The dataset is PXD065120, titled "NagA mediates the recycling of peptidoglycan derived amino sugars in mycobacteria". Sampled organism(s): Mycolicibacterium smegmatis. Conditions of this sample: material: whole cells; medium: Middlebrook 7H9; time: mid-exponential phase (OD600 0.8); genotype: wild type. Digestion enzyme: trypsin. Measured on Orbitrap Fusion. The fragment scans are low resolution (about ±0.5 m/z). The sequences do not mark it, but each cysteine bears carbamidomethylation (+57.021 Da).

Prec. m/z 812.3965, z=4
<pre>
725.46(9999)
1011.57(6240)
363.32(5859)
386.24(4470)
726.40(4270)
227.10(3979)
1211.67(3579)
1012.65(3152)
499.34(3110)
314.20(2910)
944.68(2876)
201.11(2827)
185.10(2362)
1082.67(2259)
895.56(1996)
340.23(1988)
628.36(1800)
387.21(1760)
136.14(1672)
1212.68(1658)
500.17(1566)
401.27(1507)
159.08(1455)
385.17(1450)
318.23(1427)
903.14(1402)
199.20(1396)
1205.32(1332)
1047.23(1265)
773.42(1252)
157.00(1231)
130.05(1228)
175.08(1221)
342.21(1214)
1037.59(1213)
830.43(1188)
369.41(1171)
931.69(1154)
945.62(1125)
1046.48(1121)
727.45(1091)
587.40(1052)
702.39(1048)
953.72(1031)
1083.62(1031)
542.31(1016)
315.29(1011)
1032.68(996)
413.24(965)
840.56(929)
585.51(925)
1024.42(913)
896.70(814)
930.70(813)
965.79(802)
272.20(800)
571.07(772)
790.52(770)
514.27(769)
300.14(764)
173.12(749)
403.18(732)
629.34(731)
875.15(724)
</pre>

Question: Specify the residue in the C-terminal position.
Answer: R, arginine.

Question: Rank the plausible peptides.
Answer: LAEAADWEKFYGSAHAGTWPYGLPELPGGR [0.99]

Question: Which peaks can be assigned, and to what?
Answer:
- y7, 725.46
- y7^2+, 363.32
- y4, 386.24
- y7 iso1, 726.40
- y5, 499.34
- b3, 314.20
- b18-18^2+, 944.68
- b2, 185.10
- y9, 895.56
- y6, 628.36
- imm. Y, 136.14
- imm. W, 159.08
- b4, 385.17
- b17^2+, 903.14
- b22^2+, 1205.32
- y1, 175.08
- b19-18^2+, 1037.59
- b19^2+, 1046.48
- b18^2+, 953.72
- y9 iso1, 896.70
- y3-17, 272.20
- y6 iso1, 629.34

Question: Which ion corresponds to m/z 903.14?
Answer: m/z 903.14 is b17^2+: the first 17 residues (LAEAADWEKFYGSAHAG), charge 2+.

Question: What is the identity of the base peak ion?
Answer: m/z 725.46 is identified as y7, representing the last 7 residues (PELPGGR), charge 1+.

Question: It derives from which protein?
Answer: N-acetyl-gamma-glutamyl-phosphate reductase (argC, I7GAG8), residues 106 to 135.